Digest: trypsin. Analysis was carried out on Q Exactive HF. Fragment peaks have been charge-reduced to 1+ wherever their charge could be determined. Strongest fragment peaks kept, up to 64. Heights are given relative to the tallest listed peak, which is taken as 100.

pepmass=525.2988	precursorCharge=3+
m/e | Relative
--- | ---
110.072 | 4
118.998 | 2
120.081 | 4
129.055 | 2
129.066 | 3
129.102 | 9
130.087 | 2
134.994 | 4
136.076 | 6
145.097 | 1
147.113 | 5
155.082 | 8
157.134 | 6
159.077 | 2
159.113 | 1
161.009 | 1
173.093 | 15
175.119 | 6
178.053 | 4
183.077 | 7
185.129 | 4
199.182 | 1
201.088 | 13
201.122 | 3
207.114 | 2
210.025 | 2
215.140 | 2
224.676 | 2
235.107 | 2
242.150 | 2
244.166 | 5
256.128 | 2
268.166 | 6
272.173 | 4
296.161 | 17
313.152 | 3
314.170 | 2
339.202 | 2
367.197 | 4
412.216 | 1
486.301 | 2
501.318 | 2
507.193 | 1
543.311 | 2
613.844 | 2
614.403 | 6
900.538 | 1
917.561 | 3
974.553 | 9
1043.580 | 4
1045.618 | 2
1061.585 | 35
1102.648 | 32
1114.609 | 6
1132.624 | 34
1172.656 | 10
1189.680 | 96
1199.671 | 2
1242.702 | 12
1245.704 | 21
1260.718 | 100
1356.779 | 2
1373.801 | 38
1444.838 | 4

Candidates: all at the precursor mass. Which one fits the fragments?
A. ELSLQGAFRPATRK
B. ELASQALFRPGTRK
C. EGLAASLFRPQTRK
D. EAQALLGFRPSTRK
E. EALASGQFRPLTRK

E = EALASGQFRPLTRK. The number of matched b and y ions is 2 for A, 5 for B, 3 for C, 4 for D and 11 for E.

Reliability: confident
Fragment ions: imm(F) at 120.081, y1-H2O+ at 129.102, y1-NH3+ at 130.087, y1+ at 147.113, internal AL-CO at 157.134, internal AS at 159.077, a2+ at 173.093, b2-H2O+ at 183.077, internal AL at 185.129, b2+ at 201.088, internal LT at 215.140, b3-H2O+ at 296.161, b3+ at 314.170, b4-H2O+ at 367.197, y9-NH3++ at 543.311, y5+ at 614.403, y7-NH3+ at 900.538, y7+ at 917.561, y8+ at 1045.618, y9+ at 1102.648, y10-NH3+ at 1172.656, y10+ at 1189.680, y11-H2O+ at 1242.702, y11+ at 1260.718, y12-NH3+ at 1356.779, y12+ at 1373.801, y13+ at 1444.838